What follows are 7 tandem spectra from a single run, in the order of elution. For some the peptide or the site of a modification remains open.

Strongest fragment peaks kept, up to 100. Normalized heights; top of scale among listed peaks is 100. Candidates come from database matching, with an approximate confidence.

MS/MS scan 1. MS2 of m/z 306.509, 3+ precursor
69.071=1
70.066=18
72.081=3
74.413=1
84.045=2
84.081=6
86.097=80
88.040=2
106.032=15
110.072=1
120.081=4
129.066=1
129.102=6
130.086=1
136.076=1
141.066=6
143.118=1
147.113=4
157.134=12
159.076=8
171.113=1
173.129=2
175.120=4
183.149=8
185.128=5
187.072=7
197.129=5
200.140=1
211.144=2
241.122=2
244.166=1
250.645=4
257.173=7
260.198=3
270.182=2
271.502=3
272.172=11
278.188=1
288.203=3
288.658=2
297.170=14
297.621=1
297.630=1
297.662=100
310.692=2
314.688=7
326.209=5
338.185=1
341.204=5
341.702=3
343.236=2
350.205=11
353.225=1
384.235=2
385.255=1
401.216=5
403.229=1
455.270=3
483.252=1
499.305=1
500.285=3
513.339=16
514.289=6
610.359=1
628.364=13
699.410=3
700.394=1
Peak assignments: nothing assigned
Putative IDs: unassigned
Neutral mass: 916.505 Da

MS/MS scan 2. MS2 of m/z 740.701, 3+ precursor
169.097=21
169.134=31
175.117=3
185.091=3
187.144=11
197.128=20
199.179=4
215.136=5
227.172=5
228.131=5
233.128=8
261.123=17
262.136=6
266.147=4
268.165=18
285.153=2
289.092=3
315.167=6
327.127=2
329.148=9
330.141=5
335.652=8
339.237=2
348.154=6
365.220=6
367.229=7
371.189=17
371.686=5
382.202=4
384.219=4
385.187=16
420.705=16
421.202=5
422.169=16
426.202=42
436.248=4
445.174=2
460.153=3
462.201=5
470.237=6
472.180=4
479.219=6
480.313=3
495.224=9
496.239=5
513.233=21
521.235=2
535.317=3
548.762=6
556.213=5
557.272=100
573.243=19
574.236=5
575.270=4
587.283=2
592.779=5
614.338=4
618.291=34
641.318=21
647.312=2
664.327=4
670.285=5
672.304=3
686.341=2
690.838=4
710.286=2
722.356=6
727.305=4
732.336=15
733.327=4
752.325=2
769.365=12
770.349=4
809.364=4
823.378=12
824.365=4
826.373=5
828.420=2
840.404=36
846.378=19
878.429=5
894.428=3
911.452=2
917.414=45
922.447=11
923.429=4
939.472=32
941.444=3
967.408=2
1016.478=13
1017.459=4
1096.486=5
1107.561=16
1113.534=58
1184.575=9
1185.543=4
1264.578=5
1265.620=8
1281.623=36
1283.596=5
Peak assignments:
262.136	y2 +DK
422.169	y3 +C(+57.02)
521.235	y4 +V
261.123	y4(2+)
618.291	y5 +P
732.336	y6 +N
846.378	y7 +N
917.414	y8 +A
1016.478	y9 +V
1113.534	y10 +P
557.272	y10(2+)
1184.575	y11 +A
1281.623	y12 +P
641.318	y12(2+)
285.153	b3 +IGN
573.243	b5 +C(+57.02)Q
769.365	b7 +PV
840.404	b8 +A
939.472	b9 +V
1107.561	b11 +PA
548.762	y10-17(2+)
556.213	b5-17
823.378	b8-17
922.447	b9-17
169.097	int(PA)
169.134	int(PV-28)
197.128	int(PV)
268.165	int(PVA)
365.220	int(VPAP)
Putative IDs:
  IGNC(+57.02)QPVAVPAPVANNPVC(+57.02)DK | moderate
Neutral mass: 2219.081 Da

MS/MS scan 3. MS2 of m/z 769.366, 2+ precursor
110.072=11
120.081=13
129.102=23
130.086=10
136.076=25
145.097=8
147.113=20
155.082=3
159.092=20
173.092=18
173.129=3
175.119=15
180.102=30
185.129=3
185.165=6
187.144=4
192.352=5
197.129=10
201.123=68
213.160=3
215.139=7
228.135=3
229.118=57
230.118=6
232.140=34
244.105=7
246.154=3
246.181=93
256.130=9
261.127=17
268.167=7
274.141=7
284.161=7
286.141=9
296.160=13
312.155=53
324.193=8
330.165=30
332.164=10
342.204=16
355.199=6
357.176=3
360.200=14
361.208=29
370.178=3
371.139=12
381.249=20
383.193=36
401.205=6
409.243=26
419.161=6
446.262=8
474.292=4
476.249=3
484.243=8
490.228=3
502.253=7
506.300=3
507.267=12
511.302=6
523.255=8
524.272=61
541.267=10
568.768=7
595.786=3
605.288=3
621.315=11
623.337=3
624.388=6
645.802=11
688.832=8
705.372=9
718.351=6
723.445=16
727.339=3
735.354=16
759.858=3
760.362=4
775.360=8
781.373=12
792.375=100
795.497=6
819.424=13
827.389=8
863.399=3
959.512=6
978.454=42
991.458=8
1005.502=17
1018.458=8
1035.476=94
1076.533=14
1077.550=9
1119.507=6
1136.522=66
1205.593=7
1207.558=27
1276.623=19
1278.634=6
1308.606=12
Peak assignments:
175.119	y1 +R
232.140	y2 +G
360.200	y3 +Q
507.267	y4 +F
621.315	y5 +N
735.354	y6 +N
792.375	y7 +G
978.454	y8 +W
1035.476	y9 +G
1136.522	y10 +T
568.768	y10(2+)
1207.558	y11 +A
1308.606	y12 +T
229.118	b2 +DL
330.165	b3 +T
401.205	b4 +A
502.253	b5 +T
1018.458	y9-17
1119.507	y10-17
645.802	y12-18(2+)
312.155	b3-18
383.193	b4-18
484.243	b5-18
541.267	b6-18
727.339	b7-18
201.123	a2
759.858	parent-18(2+)
145.097	int(TA-28)
155.082	int(TA-18)
173.092	int(TA)
187.144	int(LT-28)
197.129	int(LT-18)
215.139	int(LT)
256.130	int(TAT-18)
274.141	int(TAT)
120.081	imm. F
159.092	imm. W
760.362	parent-18(2+) isotope
Putative IDs:
  DLTATGWGNNFQGR at M+1 | very strong
Explained intensity: 54% | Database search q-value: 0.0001 | Neutral mass: 1536.717 Da (M+1 peak)

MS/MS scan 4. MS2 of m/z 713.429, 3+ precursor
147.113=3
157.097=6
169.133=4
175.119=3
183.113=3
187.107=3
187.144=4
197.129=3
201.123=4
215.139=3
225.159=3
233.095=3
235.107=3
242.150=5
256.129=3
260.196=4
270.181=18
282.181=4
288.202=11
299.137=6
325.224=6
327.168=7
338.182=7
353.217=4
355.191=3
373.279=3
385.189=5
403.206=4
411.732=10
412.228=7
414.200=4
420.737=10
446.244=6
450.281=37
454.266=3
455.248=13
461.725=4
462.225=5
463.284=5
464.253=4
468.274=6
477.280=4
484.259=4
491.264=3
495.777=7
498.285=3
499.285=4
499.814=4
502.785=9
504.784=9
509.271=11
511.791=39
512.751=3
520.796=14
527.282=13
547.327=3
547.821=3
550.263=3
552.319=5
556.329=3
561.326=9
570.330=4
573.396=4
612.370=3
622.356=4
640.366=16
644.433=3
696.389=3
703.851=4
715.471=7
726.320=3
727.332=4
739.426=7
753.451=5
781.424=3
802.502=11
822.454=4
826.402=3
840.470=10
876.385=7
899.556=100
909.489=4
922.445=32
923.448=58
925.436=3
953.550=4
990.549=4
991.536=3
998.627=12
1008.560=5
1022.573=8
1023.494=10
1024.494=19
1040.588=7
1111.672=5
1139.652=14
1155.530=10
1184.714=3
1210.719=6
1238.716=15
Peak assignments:
147.113	y1 +K
260.196	y2 +I
373.279	y3 +I
187.144	y3(2+)
573.396	y5 +SL
644.433	y6 +A
715.471	y7 +A
802.502	y8 +S
899.556	y9 +P
450.281	y9(2+)
998.627	y10 +V
499.814	y10(2+)
242.150	b2 +IQ
1139.652	b10
570.330	b10(2+)
1238.716	b11 +V
338.182	b3-18
1008.560	b9-18
504.784	b9-18(2+)
561.326	b10-18(2+)
1210.719	a11
256.129	int(PSA)
327.168	int(PSAA)
414.200	int(PSAAS)
527.282	int(PSAASL)
Putative IDs:
  IQNRQATITIVPSAASLIIK at M+1 | moderate
Neutral mass: 2137.265 Da (M+1 peak)

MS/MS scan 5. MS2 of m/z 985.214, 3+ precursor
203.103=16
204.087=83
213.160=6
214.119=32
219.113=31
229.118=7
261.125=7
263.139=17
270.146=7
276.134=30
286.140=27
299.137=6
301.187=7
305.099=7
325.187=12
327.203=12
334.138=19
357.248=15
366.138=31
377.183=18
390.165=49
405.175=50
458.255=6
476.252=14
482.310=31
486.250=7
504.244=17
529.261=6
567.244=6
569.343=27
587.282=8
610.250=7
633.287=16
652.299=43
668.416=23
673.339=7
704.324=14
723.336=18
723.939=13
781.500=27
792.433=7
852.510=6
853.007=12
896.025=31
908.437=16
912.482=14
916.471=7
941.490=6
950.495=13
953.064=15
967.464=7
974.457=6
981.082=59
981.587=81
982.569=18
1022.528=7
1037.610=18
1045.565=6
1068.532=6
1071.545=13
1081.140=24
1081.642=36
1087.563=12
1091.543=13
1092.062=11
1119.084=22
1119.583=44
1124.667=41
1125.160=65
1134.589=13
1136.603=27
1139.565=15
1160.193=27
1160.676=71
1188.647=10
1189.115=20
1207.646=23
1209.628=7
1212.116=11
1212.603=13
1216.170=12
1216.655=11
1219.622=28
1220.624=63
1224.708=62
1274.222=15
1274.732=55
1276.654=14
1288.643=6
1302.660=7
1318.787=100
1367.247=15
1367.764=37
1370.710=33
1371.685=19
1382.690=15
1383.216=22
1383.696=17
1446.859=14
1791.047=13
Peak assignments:
482.310	y4
569.343	y5 +S
668.416	y6 +V
781.500	y7 +I
1318.787	y12
1446.859	y13 +K
723.939	y13(2+)
852.510	y16(2+) +GSL
1791.047	y17 +S
896.025	y17(2+)
981.082	y19(2+) +GI
1037.610	y20(2+) +I
1081.140	y21(2+) +S
1124.667	y22(2+) +S
1160.193	y23(2+) +A
1224.708	y24(2+) +E
1274.222	y25(2+) +V
1367.247	y27(2+) +GE
219.113	b2 +AF
276.134	b3 +G
405.175	b4 +E
504.244	b5 +V
633.287	b6 +E
704.324	b7 +A
1216.170	y24-17(2+)
377.183	a4
476.252	a5
286.140	int(GEV)
325.187	int(PNL)
327.203	int(LNV)
334.138	int(FGE)
853.007	y16(2+) isotope
981.587	y19(2+) isotope
1081.642	y21(2+) isotope
1125.160	y22(2+) isotope
1274.732	y25(2+) isotope
Putative IDs:
  AFGEVEASSIGISGSLKPNLNVIVSPPIR at M+2 | very strong
Explained intensity: 49% | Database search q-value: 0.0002 | Neutral mass: 2952.620 Da (M+2 peak)

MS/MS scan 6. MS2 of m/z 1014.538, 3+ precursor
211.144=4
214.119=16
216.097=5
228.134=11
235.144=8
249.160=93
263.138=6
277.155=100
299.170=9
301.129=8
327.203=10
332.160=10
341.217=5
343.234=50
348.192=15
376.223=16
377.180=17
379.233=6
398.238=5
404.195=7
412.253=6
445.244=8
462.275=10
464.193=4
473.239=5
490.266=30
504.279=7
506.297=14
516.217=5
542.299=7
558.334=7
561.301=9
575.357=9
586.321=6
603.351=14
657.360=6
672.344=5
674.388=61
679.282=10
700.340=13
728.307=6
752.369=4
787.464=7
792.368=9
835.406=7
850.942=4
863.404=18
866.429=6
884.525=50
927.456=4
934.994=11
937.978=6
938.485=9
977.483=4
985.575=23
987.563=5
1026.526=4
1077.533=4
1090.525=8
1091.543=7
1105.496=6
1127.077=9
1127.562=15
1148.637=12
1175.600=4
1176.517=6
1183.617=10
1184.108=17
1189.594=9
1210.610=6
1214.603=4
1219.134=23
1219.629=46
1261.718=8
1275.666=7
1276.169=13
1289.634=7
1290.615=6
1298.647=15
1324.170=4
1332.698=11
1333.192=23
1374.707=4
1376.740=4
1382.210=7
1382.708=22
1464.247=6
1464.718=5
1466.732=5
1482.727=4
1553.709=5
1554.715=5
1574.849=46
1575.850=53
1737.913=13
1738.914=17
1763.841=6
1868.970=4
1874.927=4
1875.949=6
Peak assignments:
343.234	y3 +PVK
506.297	y4 +Y
884.525	y8
985.575	y9 +T
1148.637	y10 +Y
1261.718	y11 +L
1376.740	y12 +D
1574.849	y14 +PT
1737.913	y15 +Y
1219.629	y21(2+)
1276.169	y22(2+) +I
1333.192	y23(2+) +N
1382.708	y24(2+) +V
1464.247	y25(2+) +Y
277.155	b2 +IY
376.223	b3 +V
490.266	b4 +N
603.351	b5 +I
674.388	b6 +A
787.464	b7 +L
1466.732	b12
1127.562	b19(2+)
1184.108	b20(2+) +L
1210.610	y21-18(2+)
1324.170	y23-18(2+)
473.239	b4-17
586.321	b5-17
657.360	b6-17
1874.927	b16-18
249.160	a2
462.275	a4
575.357	a5
211.144	int(PL)
214.119	int(VN)
228.134	int(NI)
235.144	int(YV-28)
263.138	int(YV)
299.170	int(NIA)
301.129	int(YH)
327.203	int(VNI)
332.160	int(PAY)
377.180	int(YVN)
379.233	int(PLPA)
398.238	int(VNIA)
412.253	int(NIAL)
445.244	int(LPAY)
464.193	int(YHY)
542.299	int(PLPAY)
1575.850	y14 isotope
1738.914	y15 isotope
Putative IDs:
  IYVNIALTN(+0.98)YHYPTDLYTPLPAYPVK at M+1 | strong
Explained intensity: 72% | Neutral mass: 3040.592 Da (M+1 peak)

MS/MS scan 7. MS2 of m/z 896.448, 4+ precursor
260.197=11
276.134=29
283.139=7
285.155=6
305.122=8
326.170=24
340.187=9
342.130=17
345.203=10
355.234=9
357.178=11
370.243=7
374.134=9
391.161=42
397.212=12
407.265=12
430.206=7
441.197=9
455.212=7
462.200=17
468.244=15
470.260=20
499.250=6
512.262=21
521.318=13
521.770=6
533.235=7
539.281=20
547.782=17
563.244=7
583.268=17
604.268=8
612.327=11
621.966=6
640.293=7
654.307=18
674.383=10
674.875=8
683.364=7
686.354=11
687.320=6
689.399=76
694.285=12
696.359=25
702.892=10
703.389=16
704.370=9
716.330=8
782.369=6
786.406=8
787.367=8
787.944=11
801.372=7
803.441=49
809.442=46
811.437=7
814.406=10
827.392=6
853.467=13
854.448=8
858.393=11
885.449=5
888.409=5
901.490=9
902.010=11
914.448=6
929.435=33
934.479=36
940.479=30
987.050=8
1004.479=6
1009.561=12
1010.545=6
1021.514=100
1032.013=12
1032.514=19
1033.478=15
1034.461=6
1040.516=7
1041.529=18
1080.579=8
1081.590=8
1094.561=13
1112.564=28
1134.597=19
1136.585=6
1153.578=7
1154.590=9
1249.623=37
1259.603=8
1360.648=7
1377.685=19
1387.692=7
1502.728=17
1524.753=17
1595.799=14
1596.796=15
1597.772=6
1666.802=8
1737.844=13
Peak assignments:
260.197	y2 +IK
407.265	y3 +F
689.399	y6 +PAN
345.203	y6(2+)
803.441	y7 +N
934.479	y8 +M
1021.514	y9 +S
1134.597	y10 +I
1249.623	y11 +D
1377.685	y12 +Q
1524.753	y13 +F
1595.799	y14 +A
355.234	b3 +LLQ
470.260	b4 +D
696.359	b6 +PE
809.442	b7 +I
940.479	b8 +M
1041.529	b9 +T
1112.564	b10 +A
1387.692	b12 +FQ
1502.728	b13 +D
1004.479	y9-17
1360.648	y12-17
1094.561	b10-18
276.134	int(FQ)
283.139	int(NPA)
340.187	int(PEI)
342.130	int(DPE)
357.178	int(LQD)
391.161	int(FQD)
430.206	int(PANF)
455.212	int(DPEI)
462.200	int(AFQD)
1596.796	y14 isotope
Putative IDs:
  LLQDPEIMTAFQDP(+15.99)EVAAAFQDISMNPANFIK at M+2 | strong
Explained intensity: 54% | Neutral mass: 3581.763 Da (M+2 peak)

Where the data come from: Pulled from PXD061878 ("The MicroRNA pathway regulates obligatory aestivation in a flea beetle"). Sample origin: Psylliodes chrysocephalus. The study asks whether the microRNA pathway regulates obligatory summer dormancy (aestivation) in the cabbage stem flea beetle. Female adults fed dsRNA against Dicer-1 and Drosha, or control dsRNA against GFP, were sampled before aestivation (5 days) and during aestivation (15 days), with controls also at 30 days. Whole-body proteomes were compared by label-free quantification. Experimental condition: material: whole body, adult females (pool of 4). The peptides come from proteins digested with trypsin. Setup: Q Exactive, HCD.